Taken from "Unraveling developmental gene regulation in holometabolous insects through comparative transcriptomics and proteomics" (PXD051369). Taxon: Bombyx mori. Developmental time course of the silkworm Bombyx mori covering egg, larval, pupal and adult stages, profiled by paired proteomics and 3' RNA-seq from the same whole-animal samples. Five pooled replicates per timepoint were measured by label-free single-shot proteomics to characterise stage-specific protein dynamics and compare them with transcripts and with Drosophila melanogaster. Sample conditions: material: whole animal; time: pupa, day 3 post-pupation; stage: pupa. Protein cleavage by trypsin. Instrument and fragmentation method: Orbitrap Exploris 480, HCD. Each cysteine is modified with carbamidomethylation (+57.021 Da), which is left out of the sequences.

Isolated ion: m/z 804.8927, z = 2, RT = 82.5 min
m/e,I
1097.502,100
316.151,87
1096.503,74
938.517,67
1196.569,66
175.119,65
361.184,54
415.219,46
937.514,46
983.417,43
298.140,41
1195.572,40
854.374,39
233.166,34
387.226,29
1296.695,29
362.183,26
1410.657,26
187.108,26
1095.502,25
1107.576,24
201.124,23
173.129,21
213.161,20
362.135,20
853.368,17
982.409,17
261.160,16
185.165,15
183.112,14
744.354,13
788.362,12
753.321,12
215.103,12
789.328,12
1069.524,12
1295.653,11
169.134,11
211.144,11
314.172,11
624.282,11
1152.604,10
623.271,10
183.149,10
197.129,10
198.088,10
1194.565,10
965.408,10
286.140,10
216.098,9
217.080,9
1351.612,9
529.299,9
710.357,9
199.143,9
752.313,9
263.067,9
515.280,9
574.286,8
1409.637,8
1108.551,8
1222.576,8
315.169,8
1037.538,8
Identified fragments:
y1	175.119
y3	361.184
y5	623.271
y6	752.313
y7	853.368
y8	982.409
y9	1095.502
y10	1194.565
b2	201.124
b3	316.151
b4	415.219
b2-H2O	183.112
b3-H2O	298.140
a2	173.129
a4	387.226
DVV internal	314.172
Peptide candidates:
1. VTDVVLETEFDGER | almost certain
Elemental formula: C69H109N17O27
Calculated monoisotopic mass: 1607.7679 Da
Error: +1.8 ppm
From protein: H(+)-transporting two-sector ATPase (100037424, A1E9B3)
Protein positions: 187-200